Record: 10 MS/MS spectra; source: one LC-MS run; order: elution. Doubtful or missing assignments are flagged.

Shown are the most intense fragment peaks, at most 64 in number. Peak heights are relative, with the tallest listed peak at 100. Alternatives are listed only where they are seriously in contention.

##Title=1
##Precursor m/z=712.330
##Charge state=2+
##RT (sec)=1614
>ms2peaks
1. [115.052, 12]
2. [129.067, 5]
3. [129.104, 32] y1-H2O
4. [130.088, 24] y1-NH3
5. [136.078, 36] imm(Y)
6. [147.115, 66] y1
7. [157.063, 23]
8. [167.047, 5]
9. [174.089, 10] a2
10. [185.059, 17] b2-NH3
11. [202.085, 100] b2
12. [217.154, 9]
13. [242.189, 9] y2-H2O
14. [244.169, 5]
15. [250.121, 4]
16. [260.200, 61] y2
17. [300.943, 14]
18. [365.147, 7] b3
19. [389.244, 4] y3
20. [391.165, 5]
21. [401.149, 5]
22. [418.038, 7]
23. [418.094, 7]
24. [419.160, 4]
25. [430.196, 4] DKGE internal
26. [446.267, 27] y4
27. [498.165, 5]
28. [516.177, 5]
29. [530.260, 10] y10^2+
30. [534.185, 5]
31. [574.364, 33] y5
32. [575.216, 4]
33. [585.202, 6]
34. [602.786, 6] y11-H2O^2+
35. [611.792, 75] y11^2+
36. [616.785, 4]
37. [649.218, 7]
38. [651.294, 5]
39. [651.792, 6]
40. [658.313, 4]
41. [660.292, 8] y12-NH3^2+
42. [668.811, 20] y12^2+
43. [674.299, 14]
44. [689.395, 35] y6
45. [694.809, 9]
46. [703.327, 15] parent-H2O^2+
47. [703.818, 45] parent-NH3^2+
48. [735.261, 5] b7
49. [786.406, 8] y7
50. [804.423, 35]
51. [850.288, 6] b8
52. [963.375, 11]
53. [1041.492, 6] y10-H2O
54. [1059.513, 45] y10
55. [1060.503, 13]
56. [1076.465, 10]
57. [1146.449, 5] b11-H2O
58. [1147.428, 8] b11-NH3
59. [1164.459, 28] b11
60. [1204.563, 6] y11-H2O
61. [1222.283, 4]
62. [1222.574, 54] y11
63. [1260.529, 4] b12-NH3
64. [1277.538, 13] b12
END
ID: SNYDGTN(-nh3)DKGEIK
Certainty: 75%

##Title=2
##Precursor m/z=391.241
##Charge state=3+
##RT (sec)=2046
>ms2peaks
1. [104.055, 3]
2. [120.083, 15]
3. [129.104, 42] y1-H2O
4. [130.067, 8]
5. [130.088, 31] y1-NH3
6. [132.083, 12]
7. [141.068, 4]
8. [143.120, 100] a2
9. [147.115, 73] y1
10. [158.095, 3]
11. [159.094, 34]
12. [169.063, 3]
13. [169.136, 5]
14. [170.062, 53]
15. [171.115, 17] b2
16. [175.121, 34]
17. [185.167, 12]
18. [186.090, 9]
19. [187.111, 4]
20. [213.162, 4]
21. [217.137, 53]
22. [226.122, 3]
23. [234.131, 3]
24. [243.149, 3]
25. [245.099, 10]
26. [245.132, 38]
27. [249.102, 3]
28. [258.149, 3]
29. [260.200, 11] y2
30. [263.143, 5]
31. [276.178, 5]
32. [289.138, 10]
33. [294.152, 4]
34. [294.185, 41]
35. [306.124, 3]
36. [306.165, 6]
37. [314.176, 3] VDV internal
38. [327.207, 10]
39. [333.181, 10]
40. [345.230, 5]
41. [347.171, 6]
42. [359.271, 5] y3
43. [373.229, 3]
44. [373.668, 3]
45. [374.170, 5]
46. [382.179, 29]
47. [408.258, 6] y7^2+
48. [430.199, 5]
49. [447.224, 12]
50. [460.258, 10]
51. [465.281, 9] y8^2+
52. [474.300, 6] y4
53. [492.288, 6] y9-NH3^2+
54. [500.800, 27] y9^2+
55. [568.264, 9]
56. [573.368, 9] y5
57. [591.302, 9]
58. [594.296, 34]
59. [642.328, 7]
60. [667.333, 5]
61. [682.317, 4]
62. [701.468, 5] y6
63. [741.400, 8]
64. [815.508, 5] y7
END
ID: GLANNKVDVIK isolated at M+1
Certainty: 99%
Mods: none | Chemical formula: C51H91N15O16 | Bonds covered: 9 of 10 | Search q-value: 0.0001 | Source protein: Glutathione reductase (gorA, A0AAW9JQB9)

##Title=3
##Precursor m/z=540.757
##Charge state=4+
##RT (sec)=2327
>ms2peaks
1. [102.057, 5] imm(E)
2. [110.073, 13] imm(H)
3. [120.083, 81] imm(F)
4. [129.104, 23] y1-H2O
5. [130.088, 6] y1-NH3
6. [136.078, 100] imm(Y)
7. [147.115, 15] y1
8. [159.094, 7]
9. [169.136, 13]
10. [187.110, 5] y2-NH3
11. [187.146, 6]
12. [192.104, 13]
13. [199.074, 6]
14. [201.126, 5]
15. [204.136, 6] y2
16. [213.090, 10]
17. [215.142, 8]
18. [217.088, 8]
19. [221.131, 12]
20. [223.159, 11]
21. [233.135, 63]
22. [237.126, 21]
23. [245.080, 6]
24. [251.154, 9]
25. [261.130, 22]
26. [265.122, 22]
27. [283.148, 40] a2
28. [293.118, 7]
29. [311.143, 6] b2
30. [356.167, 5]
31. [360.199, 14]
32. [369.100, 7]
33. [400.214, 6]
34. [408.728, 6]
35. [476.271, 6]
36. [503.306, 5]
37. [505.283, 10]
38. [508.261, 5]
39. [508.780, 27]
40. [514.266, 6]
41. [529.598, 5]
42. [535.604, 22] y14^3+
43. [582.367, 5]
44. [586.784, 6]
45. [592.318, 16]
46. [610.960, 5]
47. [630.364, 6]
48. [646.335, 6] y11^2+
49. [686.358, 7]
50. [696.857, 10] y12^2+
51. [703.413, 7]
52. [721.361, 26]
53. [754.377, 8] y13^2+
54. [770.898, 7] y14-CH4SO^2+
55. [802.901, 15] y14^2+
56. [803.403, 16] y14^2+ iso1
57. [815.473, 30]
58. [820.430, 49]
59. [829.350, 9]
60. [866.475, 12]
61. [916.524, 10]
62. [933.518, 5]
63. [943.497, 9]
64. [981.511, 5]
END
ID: FYEDPDTGIKYDHLM(ox)NGK isolated at M+1
Certainty: 90%
Mods: oxidation on M15 | Chemical formula: C96H139N23O32S | Bonds covered: 7 of 17 | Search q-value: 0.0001 | Source protein: FAD:protein FMN transferase (RAK27_12655, A0AAW9K188)

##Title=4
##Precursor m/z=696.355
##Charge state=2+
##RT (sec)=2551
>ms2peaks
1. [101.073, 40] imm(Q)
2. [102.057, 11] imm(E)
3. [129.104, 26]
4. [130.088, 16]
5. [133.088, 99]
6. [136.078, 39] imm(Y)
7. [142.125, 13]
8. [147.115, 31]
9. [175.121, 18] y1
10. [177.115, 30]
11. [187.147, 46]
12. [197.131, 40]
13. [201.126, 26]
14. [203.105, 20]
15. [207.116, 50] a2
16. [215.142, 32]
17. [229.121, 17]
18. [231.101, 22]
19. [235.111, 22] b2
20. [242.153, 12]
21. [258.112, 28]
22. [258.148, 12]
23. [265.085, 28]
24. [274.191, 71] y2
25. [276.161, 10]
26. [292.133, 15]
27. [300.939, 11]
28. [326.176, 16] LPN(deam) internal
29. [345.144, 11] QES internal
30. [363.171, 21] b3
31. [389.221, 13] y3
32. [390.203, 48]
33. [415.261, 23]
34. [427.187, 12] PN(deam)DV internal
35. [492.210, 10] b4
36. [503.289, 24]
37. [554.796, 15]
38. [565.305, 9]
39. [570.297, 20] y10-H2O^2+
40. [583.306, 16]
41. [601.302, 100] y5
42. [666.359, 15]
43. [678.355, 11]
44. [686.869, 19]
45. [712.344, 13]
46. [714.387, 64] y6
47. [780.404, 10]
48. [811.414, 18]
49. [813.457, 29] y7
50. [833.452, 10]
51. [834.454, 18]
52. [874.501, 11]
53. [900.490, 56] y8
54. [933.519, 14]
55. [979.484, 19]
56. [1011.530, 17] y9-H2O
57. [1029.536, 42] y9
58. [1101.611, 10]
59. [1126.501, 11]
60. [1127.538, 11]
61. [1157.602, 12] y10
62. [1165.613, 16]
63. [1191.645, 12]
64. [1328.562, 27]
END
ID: AYQESVLPN(deam)DVR
Certainty: 98%
Mods: deamidation on N9 | Chemical formula: C60H94N16O22 | Bonds covered: 9 of 11 | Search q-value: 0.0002 | Source protein: Transketolase (tkt, A0AAW9JZU0)

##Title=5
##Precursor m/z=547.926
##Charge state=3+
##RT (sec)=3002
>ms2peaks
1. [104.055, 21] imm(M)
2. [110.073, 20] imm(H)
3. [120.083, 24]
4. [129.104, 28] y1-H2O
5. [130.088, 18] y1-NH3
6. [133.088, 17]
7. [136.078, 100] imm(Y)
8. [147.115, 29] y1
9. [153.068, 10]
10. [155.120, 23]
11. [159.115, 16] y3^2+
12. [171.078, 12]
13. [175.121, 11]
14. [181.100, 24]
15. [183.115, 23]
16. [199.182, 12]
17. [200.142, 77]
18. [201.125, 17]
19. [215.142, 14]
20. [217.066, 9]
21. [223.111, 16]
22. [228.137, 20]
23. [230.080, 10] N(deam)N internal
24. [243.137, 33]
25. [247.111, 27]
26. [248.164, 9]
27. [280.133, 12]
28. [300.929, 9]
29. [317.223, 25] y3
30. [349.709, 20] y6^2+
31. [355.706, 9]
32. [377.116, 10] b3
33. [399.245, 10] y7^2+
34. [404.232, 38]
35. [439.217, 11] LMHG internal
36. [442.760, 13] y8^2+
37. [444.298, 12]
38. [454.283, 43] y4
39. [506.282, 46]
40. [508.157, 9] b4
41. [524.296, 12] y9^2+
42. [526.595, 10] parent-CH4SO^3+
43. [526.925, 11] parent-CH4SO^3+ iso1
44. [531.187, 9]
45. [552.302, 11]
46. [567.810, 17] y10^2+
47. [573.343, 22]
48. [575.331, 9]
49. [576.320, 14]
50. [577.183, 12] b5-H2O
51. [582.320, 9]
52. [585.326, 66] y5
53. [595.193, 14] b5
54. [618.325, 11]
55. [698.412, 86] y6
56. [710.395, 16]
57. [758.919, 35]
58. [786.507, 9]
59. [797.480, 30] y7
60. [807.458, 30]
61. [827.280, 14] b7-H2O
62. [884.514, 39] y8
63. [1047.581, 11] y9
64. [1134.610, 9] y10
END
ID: M(ox)N(deam)NMSYSVLMHGLK
Certainty: 65%
Next best: M(ox)NN(deam)MSYSVLMHGLK (30%); MN(deam)NM(ox)SYSVLMHGLK (5%)
Same sequence; the site is what is uncertain.

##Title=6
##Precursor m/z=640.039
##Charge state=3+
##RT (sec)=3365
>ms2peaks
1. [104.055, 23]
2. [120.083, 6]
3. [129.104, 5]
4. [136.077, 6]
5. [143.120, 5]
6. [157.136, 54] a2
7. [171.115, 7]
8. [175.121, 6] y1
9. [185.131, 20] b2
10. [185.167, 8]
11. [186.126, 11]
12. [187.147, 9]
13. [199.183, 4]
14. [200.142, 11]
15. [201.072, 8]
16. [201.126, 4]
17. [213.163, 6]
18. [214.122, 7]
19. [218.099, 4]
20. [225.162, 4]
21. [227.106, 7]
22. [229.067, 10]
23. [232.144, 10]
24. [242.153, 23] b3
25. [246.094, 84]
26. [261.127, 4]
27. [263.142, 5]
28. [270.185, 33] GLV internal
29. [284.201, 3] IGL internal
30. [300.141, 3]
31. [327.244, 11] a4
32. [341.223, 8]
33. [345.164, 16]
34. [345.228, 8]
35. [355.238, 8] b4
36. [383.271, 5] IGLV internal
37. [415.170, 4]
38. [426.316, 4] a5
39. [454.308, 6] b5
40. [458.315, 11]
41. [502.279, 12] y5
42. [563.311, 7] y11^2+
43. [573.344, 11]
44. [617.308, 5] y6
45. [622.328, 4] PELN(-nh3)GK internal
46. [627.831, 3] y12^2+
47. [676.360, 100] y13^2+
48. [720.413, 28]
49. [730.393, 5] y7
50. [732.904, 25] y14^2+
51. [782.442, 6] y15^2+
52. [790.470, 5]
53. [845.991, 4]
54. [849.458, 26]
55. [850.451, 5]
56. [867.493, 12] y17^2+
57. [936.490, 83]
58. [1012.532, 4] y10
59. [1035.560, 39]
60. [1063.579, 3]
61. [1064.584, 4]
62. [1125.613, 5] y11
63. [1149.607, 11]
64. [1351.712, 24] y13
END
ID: AIGLVIPELN(-nh3)GKLDGAAQR
Certainty: 70%

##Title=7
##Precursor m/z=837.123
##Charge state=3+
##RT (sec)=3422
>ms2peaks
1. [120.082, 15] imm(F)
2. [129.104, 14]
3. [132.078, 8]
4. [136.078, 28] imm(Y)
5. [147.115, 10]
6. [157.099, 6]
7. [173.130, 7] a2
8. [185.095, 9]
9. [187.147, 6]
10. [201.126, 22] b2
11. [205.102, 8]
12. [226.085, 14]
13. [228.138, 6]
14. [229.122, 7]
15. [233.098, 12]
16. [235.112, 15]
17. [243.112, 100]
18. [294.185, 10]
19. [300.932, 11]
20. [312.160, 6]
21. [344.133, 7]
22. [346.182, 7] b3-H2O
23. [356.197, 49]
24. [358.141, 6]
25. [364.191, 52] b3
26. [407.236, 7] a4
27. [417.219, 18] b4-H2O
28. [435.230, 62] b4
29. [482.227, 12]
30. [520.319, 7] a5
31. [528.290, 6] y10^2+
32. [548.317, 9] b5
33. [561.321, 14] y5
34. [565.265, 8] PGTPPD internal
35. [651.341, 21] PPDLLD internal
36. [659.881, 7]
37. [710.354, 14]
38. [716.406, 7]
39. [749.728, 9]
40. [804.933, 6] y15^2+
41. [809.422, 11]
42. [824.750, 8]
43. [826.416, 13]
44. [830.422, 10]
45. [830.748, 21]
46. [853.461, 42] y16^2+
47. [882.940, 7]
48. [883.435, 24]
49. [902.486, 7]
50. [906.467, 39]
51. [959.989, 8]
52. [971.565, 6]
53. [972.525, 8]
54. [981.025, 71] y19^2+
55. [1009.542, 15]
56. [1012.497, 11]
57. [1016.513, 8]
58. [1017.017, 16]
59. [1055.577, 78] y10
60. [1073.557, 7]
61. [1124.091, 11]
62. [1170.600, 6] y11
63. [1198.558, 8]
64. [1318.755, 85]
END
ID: SLYAIPGTPPDLLDPPKGDAFAPR isolated at M+1
Certainty: 90%
Mods: none | Chemical formula: C116H178N28O34 | Bonds covered: 9 of 23 | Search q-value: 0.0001 | Source protein: ABC transporter ATP-binding protein (RAK27_07305, A0AAW9JT72)

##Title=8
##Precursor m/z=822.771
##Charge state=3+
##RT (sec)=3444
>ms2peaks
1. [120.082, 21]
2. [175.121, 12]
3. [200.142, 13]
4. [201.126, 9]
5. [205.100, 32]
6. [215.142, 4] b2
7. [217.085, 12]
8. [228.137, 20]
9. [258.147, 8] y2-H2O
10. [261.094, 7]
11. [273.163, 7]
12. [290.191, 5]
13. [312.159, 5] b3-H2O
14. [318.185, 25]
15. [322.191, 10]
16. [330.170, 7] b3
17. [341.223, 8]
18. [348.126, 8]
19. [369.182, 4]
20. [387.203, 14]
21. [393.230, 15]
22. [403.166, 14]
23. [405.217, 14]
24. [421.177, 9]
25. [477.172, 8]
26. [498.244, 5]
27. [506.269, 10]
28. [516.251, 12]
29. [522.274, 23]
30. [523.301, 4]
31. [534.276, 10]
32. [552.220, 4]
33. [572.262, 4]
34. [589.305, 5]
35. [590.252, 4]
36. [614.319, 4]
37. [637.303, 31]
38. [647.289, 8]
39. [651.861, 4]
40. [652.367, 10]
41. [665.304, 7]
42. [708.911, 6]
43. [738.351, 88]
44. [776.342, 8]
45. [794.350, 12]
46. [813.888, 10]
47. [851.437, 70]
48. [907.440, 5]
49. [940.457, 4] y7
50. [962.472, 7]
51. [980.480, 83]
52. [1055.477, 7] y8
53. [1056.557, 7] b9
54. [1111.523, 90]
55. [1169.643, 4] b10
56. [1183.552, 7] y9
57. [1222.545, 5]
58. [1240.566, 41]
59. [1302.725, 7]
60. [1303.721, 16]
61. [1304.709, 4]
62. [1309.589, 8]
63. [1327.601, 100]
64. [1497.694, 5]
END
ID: LTDLLKENELIQDYQMIEEK isolated at M+1
Certainty: 80%

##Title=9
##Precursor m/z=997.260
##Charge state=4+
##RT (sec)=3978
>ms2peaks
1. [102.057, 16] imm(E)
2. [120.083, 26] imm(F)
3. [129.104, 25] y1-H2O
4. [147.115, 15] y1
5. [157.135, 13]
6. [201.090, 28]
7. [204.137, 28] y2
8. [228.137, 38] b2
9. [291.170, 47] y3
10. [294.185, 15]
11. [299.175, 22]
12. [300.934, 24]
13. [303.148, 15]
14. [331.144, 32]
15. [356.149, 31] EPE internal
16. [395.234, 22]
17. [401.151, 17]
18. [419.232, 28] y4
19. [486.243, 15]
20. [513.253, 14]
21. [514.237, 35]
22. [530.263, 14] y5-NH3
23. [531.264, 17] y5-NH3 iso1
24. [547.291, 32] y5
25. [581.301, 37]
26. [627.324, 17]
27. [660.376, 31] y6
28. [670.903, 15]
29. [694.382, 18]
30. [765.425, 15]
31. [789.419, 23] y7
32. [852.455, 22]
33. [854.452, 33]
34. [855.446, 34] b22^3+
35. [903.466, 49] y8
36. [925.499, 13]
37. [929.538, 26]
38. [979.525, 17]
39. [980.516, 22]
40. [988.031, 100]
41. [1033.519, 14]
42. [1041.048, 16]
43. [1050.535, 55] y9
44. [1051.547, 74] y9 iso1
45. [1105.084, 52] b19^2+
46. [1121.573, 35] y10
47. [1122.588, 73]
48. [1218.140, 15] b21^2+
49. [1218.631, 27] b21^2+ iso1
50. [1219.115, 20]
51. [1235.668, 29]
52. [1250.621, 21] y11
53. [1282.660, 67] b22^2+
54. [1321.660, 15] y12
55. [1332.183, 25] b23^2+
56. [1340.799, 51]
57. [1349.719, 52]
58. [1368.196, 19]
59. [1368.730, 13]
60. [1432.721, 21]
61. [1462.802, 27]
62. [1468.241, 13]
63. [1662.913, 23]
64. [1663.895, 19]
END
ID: LNMDYLDALVLHRPDTLVEPEEVAEAFNELQQSGK isolated at M+2
Certainty: 98%
Mods: none | Chemical formula: C175H275N45O59S | Bonds covered: 16 of 34 | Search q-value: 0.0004 | Source protein: Aldo/keto reductase (RAK27_00515, A0AAW9JP74)

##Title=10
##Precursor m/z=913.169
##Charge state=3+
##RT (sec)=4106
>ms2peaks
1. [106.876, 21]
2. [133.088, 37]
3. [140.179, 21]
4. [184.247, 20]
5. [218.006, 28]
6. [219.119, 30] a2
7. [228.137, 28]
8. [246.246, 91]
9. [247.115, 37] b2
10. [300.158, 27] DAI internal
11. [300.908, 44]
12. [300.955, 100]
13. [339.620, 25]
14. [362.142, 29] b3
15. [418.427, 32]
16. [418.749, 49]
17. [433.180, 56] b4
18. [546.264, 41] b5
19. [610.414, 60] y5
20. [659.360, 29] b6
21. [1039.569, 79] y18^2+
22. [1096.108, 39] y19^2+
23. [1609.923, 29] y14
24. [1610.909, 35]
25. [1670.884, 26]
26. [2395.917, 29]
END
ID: M(ox)VDAILPELEPLAVFEIDDPIRPK isolated at M+1
Certainty: 90%
Mods: oxidation on M1 | Chemical formula: C125H202N28O38S | Bonds covered: 7 of 23 | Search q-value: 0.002 | Source protein: Cation-translocating P-type ATPase (RAK27_03330, A0AAW9JVL0)

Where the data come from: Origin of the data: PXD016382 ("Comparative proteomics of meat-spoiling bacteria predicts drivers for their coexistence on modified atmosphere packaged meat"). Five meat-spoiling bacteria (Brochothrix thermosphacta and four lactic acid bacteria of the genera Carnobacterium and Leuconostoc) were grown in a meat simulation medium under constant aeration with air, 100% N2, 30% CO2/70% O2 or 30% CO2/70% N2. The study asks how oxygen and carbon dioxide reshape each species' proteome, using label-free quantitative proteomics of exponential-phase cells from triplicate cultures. Experimental condition: material: bacterial cells; medium: meat simulation medium; time: exponential growth phase. Protein digestion was performed with trypsin. Mass spectrometer: Q Exactive HF-X. Fragmentation method: HCD.